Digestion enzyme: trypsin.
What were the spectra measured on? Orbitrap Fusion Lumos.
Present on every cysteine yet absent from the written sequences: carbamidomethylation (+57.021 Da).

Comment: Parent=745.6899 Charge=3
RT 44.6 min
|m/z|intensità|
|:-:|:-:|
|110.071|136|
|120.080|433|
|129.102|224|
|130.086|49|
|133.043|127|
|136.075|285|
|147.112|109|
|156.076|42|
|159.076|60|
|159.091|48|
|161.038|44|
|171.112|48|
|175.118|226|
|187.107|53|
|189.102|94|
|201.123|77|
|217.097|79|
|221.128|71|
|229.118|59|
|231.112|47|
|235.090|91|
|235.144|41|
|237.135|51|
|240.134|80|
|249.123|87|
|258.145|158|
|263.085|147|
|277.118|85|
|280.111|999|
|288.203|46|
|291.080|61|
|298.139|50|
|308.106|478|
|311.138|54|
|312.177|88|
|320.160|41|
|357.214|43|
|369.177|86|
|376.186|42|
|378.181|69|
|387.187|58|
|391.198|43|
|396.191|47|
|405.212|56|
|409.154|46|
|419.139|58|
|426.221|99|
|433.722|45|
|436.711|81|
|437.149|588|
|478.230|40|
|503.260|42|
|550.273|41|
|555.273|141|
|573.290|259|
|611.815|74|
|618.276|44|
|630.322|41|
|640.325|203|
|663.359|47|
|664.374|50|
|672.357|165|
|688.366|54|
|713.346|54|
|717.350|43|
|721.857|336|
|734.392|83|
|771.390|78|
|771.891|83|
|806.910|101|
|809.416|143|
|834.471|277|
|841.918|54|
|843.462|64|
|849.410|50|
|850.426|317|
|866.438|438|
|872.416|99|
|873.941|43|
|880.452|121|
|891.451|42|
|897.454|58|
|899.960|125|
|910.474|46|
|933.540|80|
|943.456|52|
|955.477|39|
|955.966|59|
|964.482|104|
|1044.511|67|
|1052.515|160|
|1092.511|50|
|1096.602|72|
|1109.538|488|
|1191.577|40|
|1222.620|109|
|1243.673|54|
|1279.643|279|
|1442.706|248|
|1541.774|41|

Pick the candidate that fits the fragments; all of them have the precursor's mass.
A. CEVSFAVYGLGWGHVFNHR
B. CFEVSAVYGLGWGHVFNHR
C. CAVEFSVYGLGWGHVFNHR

CFEVSAVYGLGWGHVFNHR, choice B. Tally of matched b and y ions: 22 for A, 26 for B and 20 for C.

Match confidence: almost certain
Annotated peaks: 175.118 [y1] | 312.177 [y2] | 426.221 [y3] | 573.290 [y4] | 672.357 [y5] | 809.416 [y6] | 405.212 [y6^2+] | 866.438 [y7] | 433.722 [y7^2+] | 1052.515 [y8] | 1109.538 [y9] | 555.273 [y9^2+] | 1222.620 [y10] | 611.815 [y10^2+] | 1279.643 [y11] | 640.325 [y11^2+] | 1442.706 [y12] | 721.857 [y12^2+] | 1541.774 [y13] | 771.390 [y13^2+] | 806.910 [y14^2+] | 850.426 [y15^2+] | 899.960 [y16^2+] | 964.482 [y17^2+] | 308.106 [b2] | 437.149 [b3] | 849.410 [y7-NH3] | 1092.511 [y9-NH3] | 713.346 [y12-NH3^2+] | 841.918 [y15-NH3^2+] | 891.451 [y16-NH3^2+] | 955.477 [y17-H2O^2+] | 955.966 [y17-NH3^2+] | 419.139 [b3-H2O] | 133.043 [a1] | 280.111 [a2] | 409.154 [a3] | 159.076 [int(SA)] | 171.112 [int(AV)] | 187.107 [int(VS)] | 201.123 [int(EV-CO)] | 229.118 [int(EV)] | 237.135 [int(HV)] | 240.134 [int(VSA-H2O)] | 258.145 [int(VSA)] | 277.118 [int(FE)] | 320.160 [int(VYG)] | 357.214 [int(VSAV)] | 376.186 [int(FEV)] | 387.187 [int(EVSA)] | 391.198 [int(AVYG)] | 110.071 [Imm-H] | 120.080 [Imm-F] | 136.075 [Imm-Y] | 159.091 [Imm-W] | 771.891 [y13^2+ iso1]
Looks chimeric with: FTFYVPKDFSIK (2+), giving 147.112 [y1] | 249.123 [b2] | 396.191 [b3] | 834.471 [y7] | 933.540 [y8] | 1096.602 [y9] | 1243.673 [y10]